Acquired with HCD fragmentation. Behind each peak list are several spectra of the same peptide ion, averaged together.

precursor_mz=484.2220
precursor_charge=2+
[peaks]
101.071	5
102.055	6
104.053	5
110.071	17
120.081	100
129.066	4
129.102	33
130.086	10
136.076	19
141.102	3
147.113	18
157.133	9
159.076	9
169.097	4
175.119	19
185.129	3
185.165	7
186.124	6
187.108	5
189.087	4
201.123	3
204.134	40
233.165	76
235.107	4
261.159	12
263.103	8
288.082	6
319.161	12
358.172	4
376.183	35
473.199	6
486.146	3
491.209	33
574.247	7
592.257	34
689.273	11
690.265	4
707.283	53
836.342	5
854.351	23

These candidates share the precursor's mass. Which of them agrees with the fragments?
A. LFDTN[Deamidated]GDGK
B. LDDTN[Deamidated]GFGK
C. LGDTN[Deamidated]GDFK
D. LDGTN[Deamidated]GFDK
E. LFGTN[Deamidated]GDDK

A, LFDTN[Deamidated]GDGK. Looking at matched b and y ions, we get 9 for A, 3 for B, 2 for C, 2 for D and 4 for E.

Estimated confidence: 0.99
Explained peaks: 120.08 F immonium, 129.10 y1-H2O, 130.09 y1-NH3, 147.11 y1, 186.12 y2-H2O, 187.11 y2-NH3, 204.13 y2, 233.17 a2, 235.11 internal FD-CO, 261.16 b2, 263.10 internal FD, 288.08 internal N[Deamidated]GD, 319.16 y3, 358.17 b3-H2O, 376.18 b3, 473.20 y5-H2O, 491.21 y5, 574.25 b5-H2O, 592.26 b5, 689.27 y7-H2O, 690.27 y7-H2O 13C, 707.28 y7, 836.34 y8-H2O, 854.35 y8